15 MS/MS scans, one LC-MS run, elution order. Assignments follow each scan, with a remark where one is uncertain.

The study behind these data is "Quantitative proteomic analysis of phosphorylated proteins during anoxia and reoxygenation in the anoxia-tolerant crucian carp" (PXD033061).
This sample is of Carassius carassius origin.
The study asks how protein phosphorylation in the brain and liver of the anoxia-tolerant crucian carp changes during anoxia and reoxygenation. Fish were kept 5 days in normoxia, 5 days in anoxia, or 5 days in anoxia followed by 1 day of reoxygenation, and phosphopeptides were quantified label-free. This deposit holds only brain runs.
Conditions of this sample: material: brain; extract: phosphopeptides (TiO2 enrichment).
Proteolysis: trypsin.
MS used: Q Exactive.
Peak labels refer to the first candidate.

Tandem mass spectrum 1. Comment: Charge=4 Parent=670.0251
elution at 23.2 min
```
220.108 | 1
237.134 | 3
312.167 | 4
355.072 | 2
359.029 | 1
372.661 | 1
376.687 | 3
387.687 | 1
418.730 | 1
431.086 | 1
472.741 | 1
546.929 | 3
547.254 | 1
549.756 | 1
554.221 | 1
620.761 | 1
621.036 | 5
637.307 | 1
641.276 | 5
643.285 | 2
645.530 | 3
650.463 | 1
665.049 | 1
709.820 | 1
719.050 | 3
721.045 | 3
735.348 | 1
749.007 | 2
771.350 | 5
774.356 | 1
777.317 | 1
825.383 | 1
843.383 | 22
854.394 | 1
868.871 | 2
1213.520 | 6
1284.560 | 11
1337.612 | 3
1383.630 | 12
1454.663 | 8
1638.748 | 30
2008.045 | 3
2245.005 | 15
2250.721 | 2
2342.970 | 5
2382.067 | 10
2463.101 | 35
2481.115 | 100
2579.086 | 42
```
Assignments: 237.134 -> b2; 312.167 -> y4^2; 376.687 -> y5^2; 387.687 -> b6^2; 549.756 -> b10-H3PO4^2; 554.221 -> b9-H2O^2; 637.307 -> b5; 645.530 -> p-H3PO4^4; 735.348 -> y5-NH3; 771.350 -> y13-H3PO4^2; 774.356 -> b6; 843.383 -> b7-H3PO4; 868.871 -> y14^2; 1213.520 -> y9-H3PO4; 1284.560 -> y10-H3PO4; 1383.630 -> y11-H3PO4; 1454.663 -> y12-H3PO4; 1638.748 -> y14-H3PO4; 2342.970 -> y19-H3PO4
Peptide call: VHERDHS[Phospho]PSAVAYNS[Phospho]DEERYR
Certainty: almost certain, 98%
Runners-up: none close
Precursor error: -1.6 ppm
Share of listed intensity explained: 32%
Source protein: Pre-mRNA 3'-end-processing factor FIP1 (fip1l1b, A0A6P6JJL8)

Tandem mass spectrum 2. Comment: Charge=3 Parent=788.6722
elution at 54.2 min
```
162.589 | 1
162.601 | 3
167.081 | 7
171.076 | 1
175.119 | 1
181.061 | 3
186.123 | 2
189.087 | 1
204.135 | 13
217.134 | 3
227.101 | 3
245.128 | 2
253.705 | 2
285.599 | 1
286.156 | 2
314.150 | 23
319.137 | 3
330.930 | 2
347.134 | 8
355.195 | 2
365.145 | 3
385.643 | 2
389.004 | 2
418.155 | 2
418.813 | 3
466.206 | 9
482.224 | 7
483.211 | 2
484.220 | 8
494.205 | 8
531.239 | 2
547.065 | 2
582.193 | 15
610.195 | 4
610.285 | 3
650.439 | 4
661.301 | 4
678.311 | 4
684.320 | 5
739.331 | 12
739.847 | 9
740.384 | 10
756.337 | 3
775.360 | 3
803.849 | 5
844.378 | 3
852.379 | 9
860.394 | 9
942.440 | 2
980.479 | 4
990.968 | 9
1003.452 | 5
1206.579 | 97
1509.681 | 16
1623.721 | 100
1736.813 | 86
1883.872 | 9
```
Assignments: 186.123 -> y2-H2O; 189.087 -> a2; 204.135 -> y2; 217.134 -> PF-CO internal; 227.101 -> PE internal; 245.128 -> PF internal; 355.195 -> PEK internal; 418.155 -> NSTD internal; 482.224 -> y4; 610.195 -> b5-H2O; 610.285 -> y5; 661.301 -> y11^2; 803.849 -> y14-NH3^2; 844.378 -> b8-H3PO4; 852.379 -> y7; 860.394 -> y15-NH3^2; 942.440 -> y16^2; 980.479 -> y8; 990.968 -> y17^2; 1206.579 -> y10; 1509.681 -> y13; 1623.721 -> y14; 1736.813 -> y15; 1883.872 -> y16
Peptide call: ESS[Phospho]PFINSTDPEKNQQYDGK
Certainty: more likely than not, 75%
Runners-up: ES[Phospho]SPFINSTDPEKNQQYDGK - less likely, 25%

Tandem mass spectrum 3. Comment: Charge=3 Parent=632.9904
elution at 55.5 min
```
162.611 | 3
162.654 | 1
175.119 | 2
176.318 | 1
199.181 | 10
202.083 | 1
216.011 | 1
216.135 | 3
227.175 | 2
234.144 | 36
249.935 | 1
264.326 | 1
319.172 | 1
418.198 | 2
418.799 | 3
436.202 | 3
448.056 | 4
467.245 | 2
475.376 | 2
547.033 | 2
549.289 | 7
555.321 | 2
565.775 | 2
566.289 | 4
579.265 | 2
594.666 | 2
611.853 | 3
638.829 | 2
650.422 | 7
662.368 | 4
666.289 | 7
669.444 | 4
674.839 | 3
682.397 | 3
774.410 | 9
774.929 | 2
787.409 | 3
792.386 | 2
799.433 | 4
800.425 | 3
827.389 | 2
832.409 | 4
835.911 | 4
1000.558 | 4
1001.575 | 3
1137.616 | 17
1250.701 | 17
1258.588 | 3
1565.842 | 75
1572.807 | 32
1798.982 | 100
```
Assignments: 199.181 -> a2; 216.135 -> y2-H2O; 227.175 -> b2; 234.144 -> y2; 418.198 -> y4-H2O; 436.202 -> y4; 549.289 -> y5; 565.775 -> y10-H3PO4^2; 662.368 -> y6; 669.444 -> b6; 674.839 -> b11^2; 682.397 -> b12-H3PO4^2; 799.433 -> y7; 827.389 -> y14-NH3^2; 832.409 -> b14^2; 835.911 -> y14^2; 1000.558 -> b9-H3PO4; 1137.616 -> b10-H3PO4; 1250.701 -> b11-H3PO4; 1565.842 -> b14-H3PO4; 1572.807 -> y14-H3PO4
Peptide call: LLGTRKS[Phospho]FDHLISDSK
Certainty: more likely than not, 80%
Runners-up: LLGT[Phospho]RKSFDHLISDSK - less likely, 10%

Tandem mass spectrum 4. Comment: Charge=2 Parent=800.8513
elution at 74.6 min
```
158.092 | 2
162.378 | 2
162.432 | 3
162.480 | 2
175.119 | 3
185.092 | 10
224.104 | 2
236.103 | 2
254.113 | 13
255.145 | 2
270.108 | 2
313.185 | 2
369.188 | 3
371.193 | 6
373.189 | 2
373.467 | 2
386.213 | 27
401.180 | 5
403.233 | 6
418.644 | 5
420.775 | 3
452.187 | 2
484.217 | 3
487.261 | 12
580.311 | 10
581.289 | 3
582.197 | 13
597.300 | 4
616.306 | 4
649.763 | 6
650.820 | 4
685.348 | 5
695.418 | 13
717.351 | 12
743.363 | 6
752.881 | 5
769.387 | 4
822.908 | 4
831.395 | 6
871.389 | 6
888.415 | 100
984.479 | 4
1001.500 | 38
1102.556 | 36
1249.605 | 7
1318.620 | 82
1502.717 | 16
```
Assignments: 158.092 -> y1-NH3; 175.119 -> y1; 185.092 -> b2; 254.113 -> b3-H3PO4; 369.188 -> y3-NH3; 386.213 -> y3; 401.180 -> b4-H3PO4; 487.261 -> y4; 582.197 -> b5-H2O; 616.306 -> y5; 717.351 -> y6; 831.395 -> y7; 871.389 -> y8-NH3; 888.415 -> y8; 984.479 -> y9-NH3; 1001.500 -> y9; 1102.556 -> y10; 1249.605 -> y11
Peptide call: SPS[Phospho]FTIGNTETPNR
Certainty: highly likely, 95%
Runners-up: none close
Precursor error: -3.1 ppm
Share of listed intensity explained: 59%

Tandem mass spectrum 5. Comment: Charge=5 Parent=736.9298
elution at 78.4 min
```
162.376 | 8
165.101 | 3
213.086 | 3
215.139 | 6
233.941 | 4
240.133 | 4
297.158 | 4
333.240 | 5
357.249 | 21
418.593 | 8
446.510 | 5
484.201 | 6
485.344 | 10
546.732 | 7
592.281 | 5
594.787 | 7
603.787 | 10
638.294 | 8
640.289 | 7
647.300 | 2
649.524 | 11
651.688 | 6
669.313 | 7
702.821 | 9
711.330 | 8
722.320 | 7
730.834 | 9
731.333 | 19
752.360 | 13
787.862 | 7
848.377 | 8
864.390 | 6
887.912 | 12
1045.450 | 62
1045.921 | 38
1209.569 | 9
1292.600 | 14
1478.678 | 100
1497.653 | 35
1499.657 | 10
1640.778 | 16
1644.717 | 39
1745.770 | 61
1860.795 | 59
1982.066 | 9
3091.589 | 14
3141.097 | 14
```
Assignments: 213.086 -> PD internal; 240.133 -> b2-H2O; 357.249 -> y3; 484.201 -> b4-H2O; 485.344 -> y4; 603.787 -> b10^2; 638.294 -> b11-H2O^2; 647.300 -> b11^2; 669.313 -> y11^2; 702.821 -> b12-NH3^2; 711.330 -> b12^2; 730.834 -> b13-H2O^2; 731.333 -> b13-NH3^2; 752.360 -> b6; 864.390 -> y14-H2O^2; 1478.678 -> b13; 1497.653 -> y12; 1644.717 -> y13; 1745.770 -> y14; 1860.795 -> y15
Peptide call: EKEDLHPDLESQGINDDTFC[Carbamidomethyl]EYSDNDEKPLK
Certainty: highly likely, 90%
Runners-up: none close
Precursor error: +0.5 ppm
Share of listed intensity explained: 58%

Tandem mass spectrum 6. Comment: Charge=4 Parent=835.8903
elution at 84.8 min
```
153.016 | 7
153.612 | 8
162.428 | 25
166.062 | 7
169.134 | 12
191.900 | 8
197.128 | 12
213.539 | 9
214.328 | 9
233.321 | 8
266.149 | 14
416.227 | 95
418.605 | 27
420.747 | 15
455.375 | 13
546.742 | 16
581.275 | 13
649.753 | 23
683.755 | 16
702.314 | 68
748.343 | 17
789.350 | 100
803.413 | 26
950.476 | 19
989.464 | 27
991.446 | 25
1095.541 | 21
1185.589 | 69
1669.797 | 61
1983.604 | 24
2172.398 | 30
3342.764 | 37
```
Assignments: 169.134 -> PV-CO internal; 197.128 -> PV internal; 416.227 -> y4; 702.314 -> y7; 748.343 -> b7; 789.350 -> y8; 950.476 -> b19-H3PO4^2; 989.464 -> y10; 1185.589 -> y12
Peptide call: HHLDSGTTSLS[Phospho]PGTSPTQISAPVSLSGNDPSGR
Certainty: less likely, 25%
Runners-up: HHLDSGTTSLSPGTS[Phospho]PTQISAPVSLSGNDPSGR - less likely, 10%; HHLDSGTTS[Phospho]LSPGTSPTQISAPVSLSGNDPSGR - less likely, 10%; HHLDSGTT[Phospho]SLSPGTSPTQISAPVSLSGNDPSGR - less likely, 5%; other - about even, 50%

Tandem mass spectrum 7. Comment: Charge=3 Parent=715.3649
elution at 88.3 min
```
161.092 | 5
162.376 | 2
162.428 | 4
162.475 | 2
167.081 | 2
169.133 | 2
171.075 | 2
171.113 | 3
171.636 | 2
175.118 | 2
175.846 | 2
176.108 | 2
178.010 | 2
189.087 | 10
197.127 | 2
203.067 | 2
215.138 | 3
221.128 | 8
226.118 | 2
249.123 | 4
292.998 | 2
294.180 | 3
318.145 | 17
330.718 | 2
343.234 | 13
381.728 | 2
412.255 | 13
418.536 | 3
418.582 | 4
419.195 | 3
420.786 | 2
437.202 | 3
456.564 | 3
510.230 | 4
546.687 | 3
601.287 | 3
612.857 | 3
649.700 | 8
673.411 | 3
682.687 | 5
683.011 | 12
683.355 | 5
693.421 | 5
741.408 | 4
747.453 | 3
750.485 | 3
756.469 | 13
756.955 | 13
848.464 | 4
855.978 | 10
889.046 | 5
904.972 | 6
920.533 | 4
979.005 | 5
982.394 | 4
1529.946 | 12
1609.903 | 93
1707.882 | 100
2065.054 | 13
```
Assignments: 161.092 -> a2; 169.133 -> PV-CO internal; 171.075 -> b2-H2O; 189.087 -> b2; 197.127 -> PV internal; 221.128 -> TF-CO internal; 249.123 -> TF internal; 294.180 -> PPV internal; 318.145 -> b3-H2O; 343.234 -> y3; 412.255 -> y4-H3PO4; 419.195 -> b4-H2O; 437.202 -> b4; 510.230 -> y4; 750.485 -> y7-H3PO4; 848.464 -> y7; 855.978 -> y16-H3PO4^2; 904.972 -> y16^2; 1609.903 -> y15-H3PO4; 1707.882 -> y15
Peptide call: STFTPPVLSAKS[Phospho]PLKS[Phospho]PVK
Certainty: more likely than not, 75%
Runners-up: STFTPPVLS[Phospho]AKSPLKS[Phospho]PVK - less likely, 10%
Source protein: Rap1 GTPase-activating protein 2-like isoform X1 (LOC113058543, A0A6P6LCJ0)

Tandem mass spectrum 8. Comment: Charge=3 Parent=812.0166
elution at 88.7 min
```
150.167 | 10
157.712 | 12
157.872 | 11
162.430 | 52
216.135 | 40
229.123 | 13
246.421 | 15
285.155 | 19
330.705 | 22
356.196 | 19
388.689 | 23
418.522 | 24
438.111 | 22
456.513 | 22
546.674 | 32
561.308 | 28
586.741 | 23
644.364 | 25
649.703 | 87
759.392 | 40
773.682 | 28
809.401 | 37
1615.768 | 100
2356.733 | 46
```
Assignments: 216.135 -> b2; 285.155 -> b3-H3PO4; 356.196 -> b4-H3PO4; 644.364 -> y5; 759.392 -> y6; 1615.768 -> y13
Peptide call: SKS[Phospho]APTS[Phospho]PC[Carbamidomethyl]DQDIKDLENIR
Certainty: more likely than not, 65%
Runners-up: SKSAPT[Phospho]S[Phospho]PC[Carbamidomethyl]DQDIKDLENIR - less likely, 10%; SKS[Phospho]APT[Phospho]SPC[Carbamidomethyl]DQDIKDLENIR - less likely, 5%; S[Phospho]KSAPTS[Phospho]PC[Carbamidomethyl]DQDIKDLENIR - less likely, 5%
Source protein: Protein kinase C (prkceb, A0A6P6L6S4)

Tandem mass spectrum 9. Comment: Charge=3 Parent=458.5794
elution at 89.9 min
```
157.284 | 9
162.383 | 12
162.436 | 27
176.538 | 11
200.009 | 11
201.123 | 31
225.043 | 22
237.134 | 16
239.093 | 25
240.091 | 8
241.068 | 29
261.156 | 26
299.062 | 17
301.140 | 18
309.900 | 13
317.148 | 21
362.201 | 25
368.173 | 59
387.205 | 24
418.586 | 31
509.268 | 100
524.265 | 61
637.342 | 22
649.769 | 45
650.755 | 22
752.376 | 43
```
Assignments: 237.134 -> b2; 261.156 -> y2; 362.201 -> y3; 368.173 -> b3; 509.268 -> y4; 524.265 -> b5; 637.342 -> b6; 752.376 -> b7
Peptide call: VHMVGIDIFTNK
Certainty: almost certain, 99%
Runners-up: none close
Precursor error: -0.7 ppm
Share of listed intensity explained: 49%

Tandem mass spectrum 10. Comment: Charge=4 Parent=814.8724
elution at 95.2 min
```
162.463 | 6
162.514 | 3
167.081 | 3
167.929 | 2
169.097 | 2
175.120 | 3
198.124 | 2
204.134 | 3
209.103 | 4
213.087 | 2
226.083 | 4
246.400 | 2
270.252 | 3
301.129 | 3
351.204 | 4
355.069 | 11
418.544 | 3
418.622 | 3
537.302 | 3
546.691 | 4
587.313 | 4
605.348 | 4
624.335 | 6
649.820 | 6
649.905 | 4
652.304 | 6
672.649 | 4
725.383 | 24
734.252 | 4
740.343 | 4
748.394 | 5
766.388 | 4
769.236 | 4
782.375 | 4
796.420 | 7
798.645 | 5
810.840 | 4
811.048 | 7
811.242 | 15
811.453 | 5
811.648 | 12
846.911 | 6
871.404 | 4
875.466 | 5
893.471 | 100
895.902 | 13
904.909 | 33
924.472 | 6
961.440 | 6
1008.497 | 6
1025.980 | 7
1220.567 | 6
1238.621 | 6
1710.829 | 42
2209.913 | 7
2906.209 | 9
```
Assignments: 169.097 -> PA internal; 204.134 -> y2; 209.103 -> b2; 351.204 -> y3; 537.302 -> y5; 624.335 -> y6; 725.383 -> y7; 796.420 -> y8; 875.466 -> y9-H2O; 893.471 -> y9; 904.909 -> b16-H3PO4^2; 961.440 -> b17-H3PO4^2; 1025.980 -> b18-H3PO4^2; 1220.567 -> y12-NH3
Peptide call: HAQHLNLS[Phospho]RGTLS[Phospho]DSEIETNPATSSVFGK
Certainty: less likely, 20%
Runners-up: HAQHLNLSRGT[Phospho]LS[Phospho]DSEIETNPATSSVFGK - less likely, 20%; HAQHLNLS[Phospho]RGT[Phospho]LSDSEIETNPATSSVFGK - less likely, 15%; HAQHLNLSRGTLS[Phospho]DS[Phospho]EIETNPATSSVFGK - less likely, 15%; other - less likely, 30%

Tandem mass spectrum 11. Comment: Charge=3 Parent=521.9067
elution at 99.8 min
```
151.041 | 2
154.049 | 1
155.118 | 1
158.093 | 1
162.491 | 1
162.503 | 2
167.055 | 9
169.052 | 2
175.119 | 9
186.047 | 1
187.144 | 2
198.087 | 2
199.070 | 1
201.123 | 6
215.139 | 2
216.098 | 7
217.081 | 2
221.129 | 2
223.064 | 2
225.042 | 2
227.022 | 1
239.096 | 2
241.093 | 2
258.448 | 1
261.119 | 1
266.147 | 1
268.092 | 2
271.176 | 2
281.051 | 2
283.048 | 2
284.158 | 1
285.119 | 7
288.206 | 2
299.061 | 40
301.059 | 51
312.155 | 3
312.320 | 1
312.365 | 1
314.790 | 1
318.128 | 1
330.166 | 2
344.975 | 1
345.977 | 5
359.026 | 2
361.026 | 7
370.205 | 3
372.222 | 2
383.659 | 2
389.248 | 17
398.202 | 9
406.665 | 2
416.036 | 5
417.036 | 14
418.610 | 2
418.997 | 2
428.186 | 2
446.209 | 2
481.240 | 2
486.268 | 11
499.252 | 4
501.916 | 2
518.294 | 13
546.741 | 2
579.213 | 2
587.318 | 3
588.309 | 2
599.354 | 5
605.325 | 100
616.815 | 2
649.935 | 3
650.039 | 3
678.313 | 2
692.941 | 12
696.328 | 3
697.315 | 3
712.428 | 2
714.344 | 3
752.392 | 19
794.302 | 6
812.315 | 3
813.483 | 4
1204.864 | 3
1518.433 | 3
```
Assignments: 158.093 -> y1-NH3; 175.119 -> y1; 187.144 -> LT-CO internal; 198.087 -> b2-H2O; 199.070 -> b2-NH3; 215.139 -> LT internal; 216.098 -> b2; 217.081 -> SE internal; 271.176 -> y2-NH3; 285.119 -> b3-H3PO4; 288.206 -> y2; 318.128 -> SET internal; 372.222 -> y3-NH3; 389.248 -> y3; 398.202 -> b4-H3PO4; 499.252 -> b5-H3PO4; 518.294 -> y4; 579.213 -> b5-H2O; 587.318 -> y5-H2O; 605.325 -> y5; 714.344 -> b7-H3PO4; 752.392 -> y6; 794.302 -> b7-H2O; 812.315 -> b7
Peptide call: SQS[Phospho]LTNTFSETLR
Certainty: more likely than not, 80%
Runners-up: SQSLT[Phospho]NTFSETLR - less likely, 15%
Source protein: Synapsin-3 (syn3, A0A6P6K4U1)

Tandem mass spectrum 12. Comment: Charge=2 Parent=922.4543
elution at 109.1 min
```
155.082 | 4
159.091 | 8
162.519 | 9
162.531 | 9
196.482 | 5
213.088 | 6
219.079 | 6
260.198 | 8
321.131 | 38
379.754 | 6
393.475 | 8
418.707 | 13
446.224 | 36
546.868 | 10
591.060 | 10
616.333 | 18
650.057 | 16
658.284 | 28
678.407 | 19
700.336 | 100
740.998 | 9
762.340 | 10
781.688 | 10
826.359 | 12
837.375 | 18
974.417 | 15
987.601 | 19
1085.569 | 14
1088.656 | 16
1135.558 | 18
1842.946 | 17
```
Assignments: 219.079 -> b2; 260.198 -> y2; 658.284 -> b7; 678.407 -> y13-H3PO4^2; 987.601 -> y9-H3PO4; 1085.569 -> y9; 1088.656 -> y10-H3PO4; 1135.558 -> b12-H3PO4
Peptide call: SMGDPGITPLS[Phospho]PTHILK
Certainty: about even, 55%
Runners-up: SMGDPGITPLSPT[Phospho]HILK - less likely, 35%
Source protein: Heat shock 70 kDa protein 12A (LOC113094563, A0A6P6P5I0)

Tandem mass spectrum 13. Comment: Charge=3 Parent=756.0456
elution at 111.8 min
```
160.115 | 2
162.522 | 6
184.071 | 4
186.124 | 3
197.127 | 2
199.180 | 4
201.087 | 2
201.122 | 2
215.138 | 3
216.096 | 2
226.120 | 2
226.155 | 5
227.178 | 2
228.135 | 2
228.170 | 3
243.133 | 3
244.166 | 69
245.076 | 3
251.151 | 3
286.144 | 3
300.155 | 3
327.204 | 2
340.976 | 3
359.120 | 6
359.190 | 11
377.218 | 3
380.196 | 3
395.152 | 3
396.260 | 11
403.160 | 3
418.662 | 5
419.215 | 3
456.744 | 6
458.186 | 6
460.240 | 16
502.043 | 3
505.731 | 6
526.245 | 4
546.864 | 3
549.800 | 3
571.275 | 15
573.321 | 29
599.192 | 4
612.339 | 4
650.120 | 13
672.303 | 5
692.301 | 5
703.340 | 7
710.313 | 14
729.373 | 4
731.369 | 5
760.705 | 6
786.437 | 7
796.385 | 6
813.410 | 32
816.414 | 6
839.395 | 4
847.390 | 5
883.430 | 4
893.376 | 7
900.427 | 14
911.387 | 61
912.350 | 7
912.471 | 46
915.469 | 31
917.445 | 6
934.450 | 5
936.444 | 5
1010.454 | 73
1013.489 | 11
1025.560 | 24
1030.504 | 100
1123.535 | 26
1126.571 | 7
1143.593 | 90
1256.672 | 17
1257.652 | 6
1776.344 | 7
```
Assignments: 197.127 -> LT-H2O internal; 215.138 -> LT internal; 226.155 -> y2-H2O; 228.170 -> b2; 244.166 -> y2; 245.076 -> DE internal; 327.204 -> NVL internal; 359.120 -> DEN internal; 359.190 -> y3; 396.260 -> b4-H3PO4; 456.744 -> b9-H3PO4^2; 458.186 -> DENV internal; 460.240 -> y4; 505.731 -> b9^2; 573.321 -> y5; 612.339 -> b6-H3PO4; 692.301 -> b6-H2O; 710.313 -> b6; 786.437 -> y7; 813.410 -> b8-H3PO4; 893.376 -> b8-H2O; 911.387 -> b8; 912.471 -> b9-H3PO4; 915.469 -> y8; 1010.454 -> b9; 1013.489 -> y9-NH3; 1025.560 -> b10-H3PO4; 1030.504 -> y9; 1123.535 -> b10; 1126.571 -> y10-NH3; 1143.593 -> y10; 1256.672 -> y11
Peptide call: KVS[Phospho]VSESNVLLDENVLTDPK
Certainty: highly likely, 85%
Runners-up: KVSVS[Phospho]ESNVLLDENVLTDPK - less likely, 15%
Precursor error: +0.4 ppm
Share of listed intensity explained: 77%

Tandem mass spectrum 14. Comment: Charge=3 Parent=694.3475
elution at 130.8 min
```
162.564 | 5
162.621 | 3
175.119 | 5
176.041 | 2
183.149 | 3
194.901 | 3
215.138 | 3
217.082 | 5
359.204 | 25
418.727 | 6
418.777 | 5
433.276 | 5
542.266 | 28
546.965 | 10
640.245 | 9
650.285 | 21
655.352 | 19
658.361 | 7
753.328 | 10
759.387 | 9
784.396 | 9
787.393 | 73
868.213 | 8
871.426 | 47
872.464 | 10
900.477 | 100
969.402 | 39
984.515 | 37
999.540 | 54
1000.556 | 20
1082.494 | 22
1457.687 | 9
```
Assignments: 175.119 -> y1; 217.082 -> SE internal; 359.204 -> b3; 542.266 -> y5-H3PO4; 640.245 -> y5; 655.352 -> y6-H3PO4; 753.328 -> y6; 784.396 -> y7-H3PO4; 787.393 -> b7; 871.426 -> y8-H3PO4; 900.477 -> b8; 969.402 -> y8; 984.515 -> y9-H3PO4; 999.540 -> b9; 1082.494 -> y9
Peptide call: TRTGLEELVLSEINS[Phospho]PSR
Certainty: highly likely, 95%
Runners-up: none close
Precursor error: +0.2 ppm
Share of listed intensity explained: 79%
Source protein: GRIP1-associated protein 1-like isoform X1 (LOC113106996, A0A6P6PVT3)

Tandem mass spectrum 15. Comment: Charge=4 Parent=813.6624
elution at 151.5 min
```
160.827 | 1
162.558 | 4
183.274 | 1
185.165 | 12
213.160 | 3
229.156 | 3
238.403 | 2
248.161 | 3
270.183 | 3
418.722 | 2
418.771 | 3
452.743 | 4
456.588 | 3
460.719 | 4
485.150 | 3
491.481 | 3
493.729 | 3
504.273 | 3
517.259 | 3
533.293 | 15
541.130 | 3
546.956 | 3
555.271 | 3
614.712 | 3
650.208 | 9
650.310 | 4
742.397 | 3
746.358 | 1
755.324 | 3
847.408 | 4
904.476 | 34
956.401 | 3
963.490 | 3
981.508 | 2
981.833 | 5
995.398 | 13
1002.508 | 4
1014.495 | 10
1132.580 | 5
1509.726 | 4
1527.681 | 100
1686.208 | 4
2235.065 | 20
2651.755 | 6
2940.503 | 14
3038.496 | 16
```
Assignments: 185.165 -> a2; 213.160 -> b2; 248.161 -> y2; 270.183 -> b3; 452.743 -> y8^2; 904.476 -> y8; 1132.580 -> y10; 2235.065 -> b19
Peptide call: LVGIISSRDIDFLKES[Phospho]EHDLPLSEVMTK
Certainty: less likely, 20%
Runners-up: LVGIIS[Phospho]SRDIDFLKESEHDLPLSEVMTK - less likely, 20%; LVGIISS[Phospho]RDIDFLKESEHDLPLSEVMTK - less likely, 15%; other - about even, 45%